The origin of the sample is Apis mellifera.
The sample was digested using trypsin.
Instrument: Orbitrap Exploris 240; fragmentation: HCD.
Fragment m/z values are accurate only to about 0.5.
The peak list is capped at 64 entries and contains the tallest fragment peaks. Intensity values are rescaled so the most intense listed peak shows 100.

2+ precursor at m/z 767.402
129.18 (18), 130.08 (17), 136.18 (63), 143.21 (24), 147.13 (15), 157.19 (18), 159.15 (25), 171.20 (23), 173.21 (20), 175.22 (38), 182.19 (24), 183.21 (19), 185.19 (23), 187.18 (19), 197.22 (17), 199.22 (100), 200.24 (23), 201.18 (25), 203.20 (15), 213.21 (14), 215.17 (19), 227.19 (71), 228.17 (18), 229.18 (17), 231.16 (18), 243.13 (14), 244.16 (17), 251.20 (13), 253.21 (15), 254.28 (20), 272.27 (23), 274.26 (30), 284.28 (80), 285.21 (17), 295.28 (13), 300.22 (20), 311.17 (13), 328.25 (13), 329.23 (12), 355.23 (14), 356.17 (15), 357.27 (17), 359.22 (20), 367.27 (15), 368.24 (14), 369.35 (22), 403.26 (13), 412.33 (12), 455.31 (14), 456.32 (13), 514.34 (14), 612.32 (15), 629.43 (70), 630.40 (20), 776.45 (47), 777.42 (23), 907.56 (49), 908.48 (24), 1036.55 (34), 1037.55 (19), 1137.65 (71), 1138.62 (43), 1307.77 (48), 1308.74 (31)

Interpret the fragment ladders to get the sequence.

The precursor ion at m/z 767.402 carries charge 2+, so its neutral mass is 1532.789 Da.

The y series is read from the C-terminus and starts from water plus a proton (19.018):
y1 175.22: +156.20 = R
y2 274.26: +99.04 = V
y3 403.26: +129.00 = E
y5 629.43: +226.17 = a gap consistent with E + P, or L/I + L/I
y6 776.45: +147.02 = F
y7 907.56: +131.11 = M
y8 1036.55: +128.99 = E
y9 1137.65: +101.10 = T
y11 1307.77: +170.12 = a gap consistent with A + V, or G + L/I
MH+ minus the last y ion: 226.03 = a gap consistent with E + P, or L/I + L/I

b ladder (N-terminus first), start = proton (1.007):
b2 227.19: +226.18 = a gap consistent with E + P, or L/I + L/I
b3 284.28: +57.09 = G

Between the cleavages of b 284.28 and y 1137.65, by the precursor mass: 112.87 = L/I

Sequence with mass gaps: [226.18]GLTEMF[226.17]EVR. I and L are not distinguished.

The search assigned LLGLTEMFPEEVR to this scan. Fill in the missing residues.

LL weighs 226.168, for the gap of 226.18.
PE weighs 226.095, for the gap of 226.17.
Total: 1532.791 Da calculated, 1532.789 Da from the precursor.

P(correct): 99%
Peaks accounted for: y1 = 175.22 | y2 = 274.26 | y3 = 403.26 | y5 = 629.43 | y6 = 776.45 | y7 = 907.56 | y8 = 1036.55 | y9 = 1137.65 | y11 = 1307.77 | b2 = 227.19 | b3 = 284.28 | y1-H2O = 157.19 | y4-H2O = 514.34 | a2 = 199.22 | a4 = 369.35 | y5 iso1 = 630.40 | y6 iso1 = 777.42 | y7 iso1 = 908.48 | y8 iso1 = 1037.55 | y9 iso1 = 1138.62 | y11 iso1 = 1308.74